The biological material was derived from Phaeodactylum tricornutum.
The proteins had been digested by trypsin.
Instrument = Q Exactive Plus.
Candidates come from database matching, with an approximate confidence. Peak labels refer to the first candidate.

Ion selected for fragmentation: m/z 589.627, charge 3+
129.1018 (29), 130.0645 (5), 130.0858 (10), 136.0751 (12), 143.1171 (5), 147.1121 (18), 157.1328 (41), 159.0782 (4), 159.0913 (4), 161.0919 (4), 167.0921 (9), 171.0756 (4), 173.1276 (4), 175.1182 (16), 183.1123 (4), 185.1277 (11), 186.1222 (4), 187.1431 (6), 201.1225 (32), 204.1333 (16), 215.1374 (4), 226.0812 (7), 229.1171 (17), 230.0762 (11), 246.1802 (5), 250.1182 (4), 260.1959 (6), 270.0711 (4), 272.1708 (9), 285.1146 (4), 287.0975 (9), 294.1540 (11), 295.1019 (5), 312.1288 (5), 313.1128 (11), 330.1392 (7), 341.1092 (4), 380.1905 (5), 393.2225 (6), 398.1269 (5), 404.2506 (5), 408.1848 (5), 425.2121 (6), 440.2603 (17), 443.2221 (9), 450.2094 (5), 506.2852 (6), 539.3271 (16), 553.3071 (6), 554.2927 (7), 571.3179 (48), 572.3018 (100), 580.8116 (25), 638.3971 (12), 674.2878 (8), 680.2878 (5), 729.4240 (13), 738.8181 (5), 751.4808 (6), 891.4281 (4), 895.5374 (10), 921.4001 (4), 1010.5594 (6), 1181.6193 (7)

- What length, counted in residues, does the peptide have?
  17 residues long.

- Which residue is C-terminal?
  K, that is, lysine.

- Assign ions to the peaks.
  147.11 -> y_1 +K; 246.18 -> y_2 +V; 440.26 -> y_3 +H(+57.02); 539.33 -> y_4 +V; 638.40 -> y_5 +V; 751.48 -> y_6 +L; 895.54 -> y_8 +GS; 1010.56 -> y_9 +D; 1181.62 -> y_11 +GN; 229.12 -> b_2 +VE; 129.10 -> y_1-H2O; 130.09 -> y_1-NH3; 554.29 -> y_10-NH3²⁺; 201.12 -> a_2; 287.10 -> int NDG; 393.22 -> int VVH(+57.02)

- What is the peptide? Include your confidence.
  VENDGAGNDGSLVVH(+57.02)VK - 0.90